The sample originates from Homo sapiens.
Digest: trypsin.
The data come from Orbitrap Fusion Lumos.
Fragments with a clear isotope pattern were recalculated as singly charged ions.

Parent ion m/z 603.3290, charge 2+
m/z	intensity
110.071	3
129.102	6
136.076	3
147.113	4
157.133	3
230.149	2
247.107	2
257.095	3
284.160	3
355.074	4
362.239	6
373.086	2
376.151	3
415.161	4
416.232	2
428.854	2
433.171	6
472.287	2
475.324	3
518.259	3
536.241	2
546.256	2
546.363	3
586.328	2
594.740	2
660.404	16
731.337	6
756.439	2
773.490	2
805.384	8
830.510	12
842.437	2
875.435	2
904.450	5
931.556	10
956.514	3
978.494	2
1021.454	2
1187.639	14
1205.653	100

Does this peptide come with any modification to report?
Yes. Modification list: cyclisation to pyroglutamate on the N-terminus.

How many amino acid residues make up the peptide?
The peptide is 11 residues long.

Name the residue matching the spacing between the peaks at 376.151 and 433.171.
Difference 57.020, in line with glycine (G) (residue mass 57.021).

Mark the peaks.
mz,ion
147.113,y1 +K
362.239,y3 +SK
475.324,y4 +I
546.363,y5 +A
660.404,y6 +N
773.490,y7 +I
830.510,y8 +G
931.556,y9 +T
376.151,b3 +(pyro)-QYT
433.171,b4 +G
546.256,b5 +I
731.337,b7 +NA
129.102,y1-H2O
257.095,b2-H2O
415.161,b4-H2O
247.107,a2
518.259,a5
1205.653,precursor
136.076,imm. Y

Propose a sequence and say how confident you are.
(pyro)-QYTGINAISKK
Match confidence: 99%
Alternatives: -